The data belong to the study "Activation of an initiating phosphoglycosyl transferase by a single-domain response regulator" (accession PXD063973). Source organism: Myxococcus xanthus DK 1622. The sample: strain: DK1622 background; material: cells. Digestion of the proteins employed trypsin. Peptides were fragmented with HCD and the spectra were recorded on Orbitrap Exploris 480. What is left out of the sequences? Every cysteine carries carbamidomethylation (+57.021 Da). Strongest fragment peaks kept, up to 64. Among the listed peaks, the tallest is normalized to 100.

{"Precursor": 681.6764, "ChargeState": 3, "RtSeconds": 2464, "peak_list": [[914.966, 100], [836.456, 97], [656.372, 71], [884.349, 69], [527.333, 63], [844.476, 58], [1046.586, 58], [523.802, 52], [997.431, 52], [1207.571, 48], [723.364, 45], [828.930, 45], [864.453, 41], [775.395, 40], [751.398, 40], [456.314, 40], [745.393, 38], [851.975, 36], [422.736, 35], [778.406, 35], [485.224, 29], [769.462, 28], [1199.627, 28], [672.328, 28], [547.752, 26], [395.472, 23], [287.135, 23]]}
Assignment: DVTATVDCIPLIASSIMSK, carrying a sodium ion in place of a proton (+21.982 Da) at an undetermined site [0.40]
Neutral mass: 2042.007 Da
Peaks accounted for:
723.364: y7
836.456: y8
1046.586: y10
523.802: y10^2
778.406: y14^2
828.930: y15^2
864.453: y16^2
914.966: y17^2
884.349: b8
997.431: b9
1207.571: b11